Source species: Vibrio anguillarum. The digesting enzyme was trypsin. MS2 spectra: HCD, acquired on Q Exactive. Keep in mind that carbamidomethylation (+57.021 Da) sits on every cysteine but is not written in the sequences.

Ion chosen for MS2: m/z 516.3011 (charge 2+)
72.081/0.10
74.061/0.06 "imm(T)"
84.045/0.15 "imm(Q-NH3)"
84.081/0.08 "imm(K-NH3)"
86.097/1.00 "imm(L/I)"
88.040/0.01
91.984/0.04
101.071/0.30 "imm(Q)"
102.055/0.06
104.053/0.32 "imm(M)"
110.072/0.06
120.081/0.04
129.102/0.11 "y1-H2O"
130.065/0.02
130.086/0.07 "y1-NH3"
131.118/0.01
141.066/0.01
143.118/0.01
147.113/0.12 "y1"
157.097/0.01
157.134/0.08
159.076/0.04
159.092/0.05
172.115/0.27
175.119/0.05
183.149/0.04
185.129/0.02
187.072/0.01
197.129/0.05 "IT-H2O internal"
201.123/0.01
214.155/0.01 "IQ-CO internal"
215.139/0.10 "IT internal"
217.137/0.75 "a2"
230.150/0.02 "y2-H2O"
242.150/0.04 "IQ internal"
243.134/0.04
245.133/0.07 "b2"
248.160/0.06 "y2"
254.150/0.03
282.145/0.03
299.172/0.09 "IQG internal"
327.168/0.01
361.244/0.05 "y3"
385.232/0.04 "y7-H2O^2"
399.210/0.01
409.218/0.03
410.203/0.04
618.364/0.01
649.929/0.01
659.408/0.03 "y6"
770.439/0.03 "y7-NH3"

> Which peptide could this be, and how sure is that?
{"MIQGIQITK": "98%"}

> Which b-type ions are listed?
b2.

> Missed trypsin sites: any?
It has none.

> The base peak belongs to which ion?
The peak at m/z 86.097 is the ion imm(L/I), which here means the immonium ion of leucine or isoleucine.

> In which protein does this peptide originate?
Autonomous glycyl radical cofactor (grcA, A0A191W637), residues 1 to 9.